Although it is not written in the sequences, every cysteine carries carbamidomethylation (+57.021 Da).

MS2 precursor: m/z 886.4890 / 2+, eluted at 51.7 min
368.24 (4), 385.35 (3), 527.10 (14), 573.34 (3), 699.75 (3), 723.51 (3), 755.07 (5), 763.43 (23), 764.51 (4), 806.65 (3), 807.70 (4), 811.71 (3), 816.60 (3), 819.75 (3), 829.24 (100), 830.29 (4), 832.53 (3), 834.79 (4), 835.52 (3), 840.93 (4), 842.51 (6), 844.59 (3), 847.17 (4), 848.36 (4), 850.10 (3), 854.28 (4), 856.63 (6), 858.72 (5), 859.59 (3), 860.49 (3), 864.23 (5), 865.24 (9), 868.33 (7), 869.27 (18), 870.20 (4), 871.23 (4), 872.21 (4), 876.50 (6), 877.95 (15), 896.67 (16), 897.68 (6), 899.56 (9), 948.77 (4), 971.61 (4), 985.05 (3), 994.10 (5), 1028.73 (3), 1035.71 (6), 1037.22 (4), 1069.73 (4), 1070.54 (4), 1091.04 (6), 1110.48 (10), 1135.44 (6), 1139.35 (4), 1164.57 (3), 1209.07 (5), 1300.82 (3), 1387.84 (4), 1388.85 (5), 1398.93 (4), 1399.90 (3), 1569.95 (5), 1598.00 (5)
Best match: DLQSFERPLLTSPIR
Est. probability: 0.99
Calculated monoisotopic mass: 1770.9628 Da
Intensity explained: 48%
Bonds covered: 6 of 14
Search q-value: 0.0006
Source protein: oxoglutarate dehydrogenase (succinyl-transferring) (Tb11.01.1740, Q383T1)
Protein positions: 82-96
Protein's organism: Trypanosoma brucei
Precursor neutral mass: 1770.963 Da
Order taken from the database: L2-E6, P8-T11, P13-I14
Ion assignments: 368.24 = y3-NH3, 385.35 = y3, 527.10 = y9^2+, 763.43 = y13-H2O^2+, 829.24 = y14^2+, 876.50 = b7, 896.67 = y8, 897.68 = y8 M+1, 1035.71 = y9-NH3, 1069.73 = b9-NH3, 1300.82 = b11, 1387.84 = b12, 1388.85 = b12 M+1, 1398.93 = y12-NH3, 1399.90 = y12-NH3 M+1, 1569.95 = a14, 1598.00 = b14

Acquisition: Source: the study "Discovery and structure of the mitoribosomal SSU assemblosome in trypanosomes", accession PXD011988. The sample originates from Trypanosoma brucei brucei TREU927. Experimental condition: strain: TREU927; material: affinity-purified mitoribosomal small subunit assembly intermediate. Proteolysis: trypsin. Acquisition instrument: LTQ Orbitrap Elite. The fragment scans are low resolution (about ±0.5 m/z).